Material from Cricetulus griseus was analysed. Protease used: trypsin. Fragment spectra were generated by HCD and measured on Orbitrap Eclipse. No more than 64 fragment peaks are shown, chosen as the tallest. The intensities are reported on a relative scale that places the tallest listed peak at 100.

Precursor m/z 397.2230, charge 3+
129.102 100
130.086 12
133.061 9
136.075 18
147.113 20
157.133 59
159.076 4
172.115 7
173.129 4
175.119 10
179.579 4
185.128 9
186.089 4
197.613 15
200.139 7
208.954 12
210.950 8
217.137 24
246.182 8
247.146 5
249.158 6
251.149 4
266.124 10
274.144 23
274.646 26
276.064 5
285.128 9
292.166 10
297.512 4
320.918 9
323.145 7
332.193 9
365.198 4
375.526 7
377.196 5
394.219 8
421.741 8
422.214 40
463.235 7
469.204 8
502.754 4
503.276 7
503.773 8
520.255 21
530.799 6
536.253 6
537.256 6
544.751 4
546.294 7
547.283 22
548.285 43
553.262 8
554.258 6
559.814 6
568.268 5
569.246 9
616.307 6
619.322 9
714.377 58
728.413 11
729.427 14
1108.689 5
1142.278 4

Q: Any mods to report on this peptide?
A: No reportable modification.

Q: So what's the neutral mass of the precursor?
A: 1188.647 Da, i.e. (m/z − 1.00728) × 3.

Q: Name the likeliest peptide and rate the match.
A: ALYKPNQEVK
Est. probability: 0.99
Also possible: nothing close

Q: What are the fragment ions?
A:
mz,ion
129.102,y1-H2O
130.086,y1-NH3
136.075,imm Y
147.113,y1
157.133,a2
185.128,b2
246.182,y2
421.741,y7^2
469.204,int PNQE
503.276,y4
559.814,y9^2
568.268,int PNQEV
714.377,y6

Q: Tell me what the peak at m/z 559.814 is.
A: m/z 559.814 corresponds to y9^2, i.e. the last 9 residues (LYKPNQEVK), charge 2+.

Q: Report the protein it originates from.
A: CD109 antigen (H671_4g11682, A0A061I994), residues 133 to 142 (shared; other genes: 1).

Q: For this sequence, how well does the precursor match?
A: From the calculated m/z, 397.2240, an error of -2.6 ppm follows.